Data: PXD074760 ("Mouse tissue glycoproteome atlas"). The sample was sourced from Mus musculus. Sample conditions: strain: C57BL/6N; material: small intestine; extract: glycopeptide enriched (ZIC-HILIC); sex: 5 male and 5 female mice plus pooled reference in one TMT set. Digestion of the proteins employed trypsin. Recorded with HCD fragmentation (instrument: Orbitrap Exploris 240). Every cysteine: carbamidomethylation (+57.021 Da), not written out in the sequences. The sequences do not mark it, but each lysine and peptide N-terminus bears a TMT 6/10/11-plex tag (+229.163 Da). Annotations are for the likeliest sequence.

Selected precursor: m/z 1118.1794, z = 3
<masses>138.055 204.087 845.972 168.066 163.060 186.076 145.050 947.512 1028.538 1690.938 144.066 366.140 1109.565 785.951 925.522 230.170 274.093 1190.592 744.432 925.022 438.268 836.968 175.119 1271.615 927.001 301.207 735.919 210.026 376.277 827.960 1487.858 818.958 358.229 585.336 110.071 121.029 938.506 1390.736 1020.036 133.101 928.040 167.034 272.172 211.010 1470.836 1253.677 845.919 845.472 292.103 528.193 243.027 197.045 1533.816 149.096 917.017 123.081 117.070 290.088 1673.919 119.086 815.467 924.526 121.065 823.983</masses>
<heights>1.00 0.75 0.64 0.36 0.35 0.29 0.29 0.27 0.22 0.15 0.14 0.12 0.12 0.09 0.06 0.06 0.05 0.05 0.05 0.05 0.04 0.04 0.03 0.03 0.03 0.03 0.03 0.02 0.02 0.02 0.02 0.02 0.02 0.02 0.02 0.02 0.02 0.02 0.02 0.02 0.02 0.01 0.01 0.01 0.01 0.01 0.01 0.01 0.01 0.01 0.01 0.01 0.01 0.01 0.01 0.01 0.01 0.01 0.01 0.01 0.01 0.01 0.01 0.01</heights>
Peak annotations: 138.055 (ox HexNAc fragment); 204.087 (ox HexNAc); 845.972 (Y1²⁺); 168.066 (ox HexNAc-2H2O); 186.076 (ox HexNAc-H2O); 947.512 (Y2²⁺); 1028.538 (Y3²⁺); 1690.938 (Y1); 144.066 (ox HexNAc fragment); 366.140 (ox HexHexNAc); 1109.565 (Y4²⁺); 230.170 (whole tag); 1190.592 (Y5²⁺); 744.432 (Y0²⁺); 438.268 (b2); 175.119 (y1); 301.207 (b1); 1487.858 (Y0); 585.336 (b3); 110.071 (imm H); 528.193 (ox Hex2HexNAc)
What it could be: {"AHFSSLNLTIR plus an N-glycan near 1865 Da; its composition is open": 0.90}
Neutral mass: 3351.516 Da